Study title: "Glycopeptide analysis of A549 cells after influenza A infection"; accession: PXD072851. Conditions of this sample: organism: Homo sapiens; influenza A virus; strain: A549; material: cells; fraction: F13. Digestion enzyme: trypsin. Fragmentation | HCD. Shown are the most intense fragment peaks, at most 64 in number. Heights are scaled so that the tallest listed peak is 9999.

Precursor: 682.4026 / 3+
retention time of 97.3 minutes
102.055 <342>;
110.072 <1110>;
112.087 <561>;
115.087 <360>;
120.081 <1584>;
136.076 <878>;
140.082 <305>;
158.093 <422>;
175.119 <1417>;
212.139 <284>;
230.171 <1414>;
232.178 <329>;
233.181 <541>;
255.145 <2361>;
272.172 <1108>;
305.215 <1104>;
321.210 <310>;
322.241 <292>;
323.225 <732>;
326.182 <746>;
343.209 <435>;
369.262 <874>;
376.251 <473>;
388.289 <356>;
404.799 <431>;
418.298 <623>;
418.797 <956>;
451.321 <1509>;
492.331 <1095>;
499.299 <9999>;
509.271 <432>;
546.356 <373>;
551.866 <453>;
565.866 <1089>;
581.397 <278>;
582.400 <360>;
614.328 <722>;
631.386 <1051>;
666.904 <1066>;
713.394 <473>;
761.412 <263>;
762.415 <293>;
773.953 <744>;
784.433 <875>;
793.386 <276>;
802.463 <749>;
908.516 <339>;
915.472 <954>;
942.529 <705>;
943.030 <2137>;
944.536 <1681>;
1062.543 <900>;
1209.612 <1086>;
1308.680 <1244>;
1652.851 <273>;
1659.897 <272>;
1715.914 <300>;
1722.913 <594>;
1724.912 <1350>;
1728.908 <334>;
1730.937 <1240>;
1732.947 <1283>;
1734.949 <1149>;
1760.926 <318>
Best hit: (tmtpro)-K(tmtpro)VFFMAVDGVAPR
P(correct): 0.99
Modifications: a TMTpro tag on the N-terminus and a TMTpro tag on K1; Molecular formula: C83[13C]14H155N19[15N]4O22S; Mass error: +3.5 ppm; Share of listed intensity explained: 57%; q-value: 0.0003; Source protein: 5'-3' exoribonuclease 1 (XRN1, Q8IZH2); Residues: 79-91; Taxon: Homo sapiens; Measured neutral mass: 2044.186 Da; Residues whose order the peaks leave open: none
Identified fragments: 175.119 is y1, 272.172 is y2, 343.209 is y3, 499.299 is y5, 614.328 is y6, 713.394 is y7, 784.433 is y8, 915.472 is y9, 1062.543 is y10, 1209.612 is y11, 1308.680 is y12, 369.262 is b1++, 418.797 is b2++, 492.331 is b3++, 565.866 is b4++, 631.386 is b5++, 666.904 is b6++, 773.953 is b8++, 802.463 is b9++, 158.093 is y1-NH3, 255.145 is y2-NH3, 326.182 is y3-NH3, 112.087 is imm. R-NH3, 120.081 is imm. F, 305.215 is intact tag